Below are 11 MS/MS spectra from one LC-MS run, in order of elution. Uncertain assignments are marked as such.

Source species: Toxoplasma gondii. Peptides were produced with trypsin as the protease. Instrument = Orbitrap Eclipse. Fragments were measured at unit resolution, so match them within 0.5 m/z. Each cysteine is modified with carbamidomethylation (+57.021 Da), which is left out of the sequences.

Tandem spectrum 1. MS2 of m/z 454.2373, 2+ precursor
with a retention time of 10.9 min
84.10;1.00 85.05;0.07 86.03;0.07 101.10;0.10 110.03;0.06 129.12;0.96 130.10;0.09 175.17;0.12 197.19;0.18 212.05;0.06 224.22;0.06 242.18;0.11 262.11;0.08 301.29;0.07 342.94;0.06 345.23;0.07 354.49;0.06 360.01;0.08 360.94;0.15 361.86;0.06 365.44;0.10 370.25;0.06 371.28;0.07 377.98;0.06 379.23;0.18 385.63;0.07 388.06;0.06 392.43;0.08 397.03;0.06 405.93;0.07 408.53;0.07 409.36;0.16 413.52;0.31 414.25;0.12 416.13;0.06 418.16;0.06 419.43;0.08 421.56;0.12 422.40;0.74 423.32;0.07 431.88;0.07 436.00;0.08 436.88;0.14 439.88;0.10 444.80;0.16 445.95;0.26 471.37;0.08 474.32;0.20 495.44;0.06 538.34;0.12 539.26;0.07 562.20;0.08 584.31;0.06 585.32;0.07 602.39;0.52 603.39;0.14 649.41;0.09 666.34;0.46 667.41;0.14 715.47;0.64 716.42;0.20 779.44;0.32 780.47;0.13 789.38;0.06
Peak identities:
  175.17 y1
  262.11 y2
  409.36 y3
  538.34 y4
  666.34 y5
  779.44 y6
  242.18 b2
  370.25 b3
  224.22 b2-H2O
  715.47 b6-H2O
  101.10 a1
  471.37 a4
  667.41 y5 isotope
  780.47 y6 isotope
Rank 1: KLQEM[Oxidation]SR
P(correct): 95%
Lower-ranked matches: none in contention
Protein match: Formation of crista junctions protein 1 (TGME49_213670, S8F910)

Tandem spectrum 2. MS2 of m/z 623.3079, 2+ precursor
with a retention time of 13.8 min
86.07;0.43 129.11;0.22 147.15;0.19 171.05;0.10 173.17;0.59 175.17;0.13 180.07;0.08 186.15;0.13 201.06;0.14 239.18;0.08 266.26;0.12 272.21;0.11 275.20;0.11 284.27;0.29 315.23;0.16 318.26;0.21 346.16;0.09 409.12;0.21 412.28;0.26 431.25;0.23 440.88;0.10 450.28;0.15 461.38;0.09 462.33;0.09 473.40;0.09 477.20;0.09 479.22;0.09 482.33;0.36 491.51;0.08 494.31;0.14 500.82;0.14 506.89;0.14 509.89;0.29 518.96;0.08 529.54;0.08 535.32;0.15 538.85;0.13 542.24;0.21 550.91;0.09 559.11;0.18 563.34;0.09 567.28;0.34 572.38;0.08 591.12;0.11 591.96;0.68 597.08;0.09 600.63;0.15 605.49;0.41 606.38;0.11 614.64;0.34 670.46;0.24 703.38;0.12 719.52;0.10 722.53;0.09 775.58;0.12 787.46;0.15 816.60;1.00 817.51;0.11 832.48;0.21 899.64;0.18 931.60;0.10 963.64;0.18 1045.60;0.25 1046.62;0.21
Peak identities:
  147.15 y1
  461.38 y4
  703.38 y6
  832.48 y7
  931.60 y8
  1045.60 y9
  201.06 b2
  315.23 b3
  129.11 y1-H2O
  572.38 y5-NH3
  173.17 a2
  614.64 parent-H2O 2+
  1046.62 y9 isotope
Rank 1: TVNVENQANEK
P(correct): 90%
Lower-ranked matches: none in contention
Protein match: Transmembrane protein (TGME49_258462, S8F3Y2)

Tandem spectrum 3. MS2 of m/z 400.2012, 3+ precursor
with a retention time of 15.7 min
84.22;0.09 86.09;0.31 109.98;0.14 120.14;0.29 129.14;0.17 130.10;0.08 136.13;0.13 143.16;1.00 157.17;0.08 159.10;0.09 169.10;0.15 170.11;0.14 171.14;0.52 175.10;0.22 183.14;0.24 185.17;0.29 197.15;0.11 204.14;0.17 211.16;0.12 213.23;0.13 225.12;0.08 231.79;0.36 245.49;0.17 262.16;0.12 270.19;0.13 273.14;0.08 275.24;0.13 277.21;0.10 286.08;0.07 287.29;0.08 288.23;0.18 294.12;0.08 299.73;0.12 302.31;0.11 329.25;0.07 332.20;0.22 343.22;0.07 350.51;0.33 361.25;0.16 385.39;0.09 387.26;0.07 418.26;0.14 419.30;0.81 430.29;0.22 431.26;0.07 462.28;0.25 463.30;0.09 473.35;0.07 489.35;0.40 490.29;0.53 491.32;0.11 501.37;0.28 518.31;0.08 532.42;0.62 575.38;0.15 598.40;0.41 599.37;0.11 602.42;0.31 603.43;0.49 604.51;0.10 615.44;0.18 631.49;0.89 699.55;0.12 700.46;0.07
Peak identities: no assignments
Rank 1: unknown

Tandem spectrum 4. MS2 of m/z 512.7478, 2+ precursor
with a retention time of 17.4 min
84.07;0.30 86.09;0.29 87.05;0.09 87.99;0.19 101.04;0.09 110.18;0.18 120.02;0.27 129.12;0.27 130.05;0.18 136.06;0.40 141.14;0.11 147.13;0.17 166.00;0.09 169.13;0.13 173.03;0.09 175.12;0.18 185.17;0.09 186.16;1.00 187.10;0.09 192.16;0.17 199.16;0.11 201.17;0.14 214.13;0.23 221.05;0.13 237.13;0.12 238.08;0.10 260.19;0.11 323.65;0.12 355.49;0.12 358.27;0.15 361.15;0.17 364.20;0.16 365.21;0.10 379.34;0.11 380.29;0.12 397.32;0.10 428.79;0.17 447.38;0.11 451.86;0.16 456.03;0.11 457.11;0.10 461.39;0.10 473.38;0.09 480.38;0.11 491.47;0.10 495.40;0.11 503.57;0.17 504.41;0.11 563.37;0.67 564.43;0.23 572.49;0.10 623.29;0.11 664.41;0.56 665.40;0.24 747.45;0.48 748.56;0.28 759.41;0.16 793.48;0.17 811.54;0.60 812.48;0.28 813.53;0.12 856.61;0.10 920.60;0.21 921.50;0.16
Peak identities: no assignments
Rank 1: unassigned

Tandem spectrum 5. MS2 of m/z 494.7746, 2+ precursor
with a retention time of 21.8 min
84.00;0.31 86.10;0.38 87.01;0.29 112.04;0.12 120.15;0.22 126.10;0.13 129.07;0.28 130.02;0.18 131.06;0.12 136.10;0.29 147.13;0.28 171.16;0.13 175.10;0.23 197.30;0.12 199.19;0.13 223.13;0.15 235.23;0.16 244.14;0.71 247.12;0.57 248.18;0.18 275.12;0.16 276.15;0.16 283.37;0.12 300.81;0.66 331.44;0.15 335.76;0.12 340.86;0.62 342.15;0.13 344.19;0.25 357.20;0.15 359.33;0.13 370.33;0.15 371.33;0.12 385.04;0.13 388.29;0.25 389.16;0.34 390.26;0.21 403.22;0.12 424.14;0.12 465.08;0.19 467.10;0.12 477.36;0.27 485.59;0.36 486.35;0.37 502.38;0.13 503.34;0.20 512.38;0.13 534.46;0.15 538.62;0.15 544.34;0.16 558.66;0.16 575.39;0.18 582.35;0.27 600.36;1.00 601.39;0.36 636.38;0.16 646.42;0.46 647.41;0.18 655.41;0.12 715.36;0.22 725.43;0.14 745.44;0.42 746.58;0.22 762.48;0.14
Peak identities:
  147.13 y1
  275.12 y3
  403.22 y4
  502.38 y5
  601.39 y6
  388.29 b4
  129.07 y1-H2O
  485.59 parent-H2O 2+
Rank 1: QGDSVVKGAK
P(correct): 65%
Lower-ranked matches: AREEDLKK 10%

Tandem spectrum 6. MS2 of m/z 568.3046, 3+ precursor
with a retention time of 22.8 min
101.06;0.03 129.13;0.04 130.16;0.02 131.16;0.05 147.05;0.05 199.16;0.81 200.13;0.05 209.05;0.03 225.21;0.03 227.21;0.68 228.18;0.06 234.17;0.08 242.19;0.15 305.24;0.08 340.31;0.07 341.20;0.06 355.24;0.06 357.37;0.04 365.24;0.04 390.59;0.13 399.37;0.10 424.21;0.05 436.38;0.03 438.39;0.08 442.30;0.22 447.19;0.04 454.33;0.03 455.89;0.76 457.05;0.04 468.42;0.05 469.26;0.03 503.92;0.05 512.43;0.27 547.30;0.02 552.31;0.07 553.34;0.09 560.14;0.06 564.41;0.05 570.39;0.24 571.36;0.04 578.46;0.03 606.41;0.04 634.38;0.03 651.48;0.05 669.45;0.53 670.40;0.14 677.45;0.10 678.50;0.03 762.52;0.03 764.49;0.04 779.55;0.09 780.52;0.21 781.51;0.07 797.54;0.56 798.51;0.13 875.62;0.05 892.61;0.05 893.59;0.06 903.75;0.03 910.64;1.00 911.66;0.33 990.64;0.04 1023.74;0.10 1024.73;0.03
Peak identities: no assignments
Rank 1: unidentified

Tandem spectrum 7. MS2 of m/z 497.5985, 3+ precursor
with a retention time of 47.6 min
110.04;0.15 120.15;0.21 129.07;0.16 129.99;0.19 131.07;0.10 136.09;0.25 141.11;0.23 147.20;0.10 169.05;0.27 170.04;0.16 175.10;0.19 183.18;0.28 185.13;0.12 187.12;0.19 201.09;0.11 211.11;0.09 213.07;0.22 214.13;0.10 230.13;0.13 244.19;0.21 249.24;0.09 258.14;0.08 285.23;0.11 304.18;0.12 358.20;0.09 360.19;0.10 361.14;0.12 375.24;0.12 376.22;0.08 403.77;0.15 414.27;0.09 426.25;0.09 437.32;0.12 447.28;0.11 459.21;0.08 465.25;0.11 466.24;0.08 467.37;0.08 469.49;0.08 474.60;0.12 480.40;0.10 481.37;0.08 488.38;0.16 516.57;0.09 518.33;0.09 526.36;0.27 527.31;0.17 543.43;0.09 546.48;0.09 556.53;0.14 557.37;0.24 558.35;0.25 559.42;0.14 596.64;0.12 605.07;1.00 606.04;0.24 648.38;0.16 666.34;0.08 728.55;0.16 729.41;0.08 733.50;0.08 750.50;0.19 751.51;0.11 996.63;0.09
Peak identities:
  147.20 y1
  244.19 y2
  526.36 y5
  750.50 y7
  996.63 y9
  556.53 y10 2+
  605.07 y11 2+
  169.05 b2
  414.27 b8 2+
  733.50 y7-NH3
  141.11 a2
  110.04 Imm-H
  120.15 Imm-F
  751.51 y7 isotope
Rank 1: APLPDFVSHPNAPK as its M+1 isotope
P(correct): 90%
Lower-ranked matches: none in contention

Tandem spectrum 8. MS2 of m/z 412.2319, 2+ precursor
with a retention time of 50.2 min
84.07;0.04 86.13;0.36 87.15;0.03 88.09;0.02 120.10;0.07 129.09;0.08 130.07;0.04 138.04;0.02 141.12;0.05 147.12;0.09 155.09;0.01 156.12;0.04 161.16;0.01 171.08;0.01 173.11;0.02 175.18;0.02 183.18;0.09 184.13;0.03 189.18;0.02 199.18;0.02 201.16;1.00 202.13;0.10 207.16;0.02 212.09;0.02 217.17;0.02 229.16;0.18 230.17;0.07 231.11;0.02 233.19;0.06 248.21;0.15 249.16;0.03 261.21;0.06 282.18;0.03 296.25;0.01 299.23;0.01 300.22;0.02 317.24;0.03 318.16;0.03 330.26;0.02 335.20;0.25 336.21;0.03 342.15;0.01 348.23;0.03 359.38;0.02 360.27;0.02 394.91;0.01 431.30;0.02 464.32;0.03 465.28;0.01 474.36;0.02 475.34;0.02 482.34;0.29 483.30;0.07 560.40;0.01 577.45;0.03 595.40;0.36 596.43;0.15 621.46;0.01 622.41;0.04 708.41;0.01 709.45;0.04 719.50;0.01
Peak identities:
  147.12 y1
  248.21 y2
  335.20 y3
  482.34 y4
  595.40 y5
  229.16 b2
  129.09 y1-H2O
  317.24 y3-H2O
  318.16 y3-NH3
  464.32 y4-H2O
  577.45 y5-H2O
  201.16 a2
  86.13 Imm-L/I
  120.10 Imm-F
  483.30 y4 isotope
  596.43 y5 isotope
Rank 1: DLLFSTK
P(correct): 95%
Lower-ranked matches: none in contention
Protein match: Fructose-bisphosphate aldolase 1 (ald-1, Q8I8I2)

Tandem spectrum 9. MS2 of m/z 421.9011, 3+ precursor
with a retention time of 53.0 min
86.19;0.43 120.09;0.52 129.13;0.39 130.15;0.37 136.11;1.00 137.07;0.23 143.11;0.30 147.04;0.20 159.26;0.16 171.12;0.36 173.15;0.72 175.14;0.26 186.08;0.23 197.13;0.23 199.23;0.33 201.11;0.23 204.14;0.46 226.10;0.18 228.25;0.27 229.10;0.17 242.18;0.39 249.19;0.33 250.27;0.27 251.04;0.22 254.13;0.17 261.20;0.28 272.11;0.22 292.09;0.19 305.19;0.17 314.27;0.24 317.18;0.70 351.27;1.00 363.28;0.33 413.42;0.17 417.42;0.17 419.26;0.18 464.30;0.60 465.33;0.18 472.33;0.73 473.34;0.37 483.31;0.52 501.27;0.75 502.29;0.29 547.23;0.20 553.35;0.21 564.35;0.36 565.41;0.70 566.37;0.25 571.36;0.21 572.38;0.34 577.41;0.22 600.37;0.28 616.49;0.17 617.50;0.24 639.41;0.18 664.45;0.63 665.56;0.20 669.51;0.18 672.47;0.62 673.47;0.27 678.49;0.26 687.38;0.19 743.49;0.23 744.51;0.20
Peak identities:
  147.04 y1
  204.14 y2
  351.27 y3
  464.30 y4
  577.41 y5
  664.45 y6
  317.18 b2
  159.26 b2 2+
  501.27 b4
  600.37 b5
  687.38 b6
  129.13 a1 or y1-H2O
  86.19 Imm-L/I
  120.09 Imm-F
  465.33 y4 isotope
  502.29 b4 isotope
  665.56 y6 isotope
Rank 1: RCPSVSLLFGK
P(correct): 99%
Lower-ranked matches: none in contention
Protein match: Uncharacterized protein (TGME49_245450, A0A125YKF9)

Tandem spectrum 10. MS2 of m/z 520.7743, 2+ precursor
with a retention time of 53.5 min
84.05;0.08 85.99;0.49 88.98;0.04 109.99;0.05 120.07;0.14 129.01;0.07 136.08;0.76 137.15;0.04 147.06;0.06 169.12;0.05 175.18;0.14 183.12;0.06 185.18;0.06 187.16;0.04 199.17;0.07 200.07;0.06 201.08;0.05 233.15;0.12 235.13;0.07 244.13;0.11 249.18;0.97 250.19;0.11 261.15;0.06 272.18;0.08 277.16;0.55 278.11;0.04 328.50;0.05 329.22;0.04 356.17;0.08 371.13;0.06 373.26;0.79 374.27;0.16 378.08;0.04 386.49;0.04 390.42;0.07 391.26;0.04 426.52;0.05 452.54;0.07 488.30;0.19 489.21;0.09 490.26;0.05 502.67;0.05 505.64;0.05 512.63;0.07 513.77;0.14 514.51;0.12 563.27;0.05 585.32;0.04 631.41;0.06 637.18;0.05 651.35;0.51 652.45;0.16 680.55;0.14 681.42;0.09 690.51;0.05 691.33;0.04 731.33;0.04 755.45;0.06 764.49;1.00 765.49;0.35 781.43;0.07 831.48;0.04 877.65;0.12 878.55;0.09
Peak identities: no assignments
Rank 1: unassigned

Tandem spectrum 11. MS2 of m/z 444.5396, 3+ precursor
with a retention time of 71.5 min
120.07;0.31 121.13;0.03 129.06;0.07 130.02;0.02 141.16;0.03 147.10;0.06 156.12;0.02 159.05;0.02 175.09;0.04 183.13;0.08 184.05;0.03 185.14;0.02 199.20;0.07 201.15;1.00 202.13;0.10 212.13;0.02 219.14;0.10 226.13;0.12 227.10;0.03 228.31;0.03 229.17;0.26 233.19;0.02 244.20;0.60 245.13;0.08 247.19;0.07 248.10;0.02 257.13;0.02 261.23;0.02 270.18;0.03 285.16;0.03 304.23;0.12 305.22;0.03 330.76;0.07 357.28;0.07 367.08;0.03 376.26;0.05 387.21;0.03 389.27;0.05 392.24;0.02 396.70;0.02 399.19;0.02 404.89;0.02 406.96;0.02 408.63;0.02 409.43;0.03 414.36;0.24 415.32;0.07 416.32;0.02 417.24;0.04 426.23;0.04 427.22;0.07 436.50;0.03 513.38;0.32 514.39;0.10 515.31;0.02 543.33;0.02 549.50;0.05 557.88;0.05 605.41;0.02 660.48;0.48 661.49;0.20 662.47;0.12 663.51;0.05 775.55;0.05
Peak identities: no assignments
Rank 1: not identified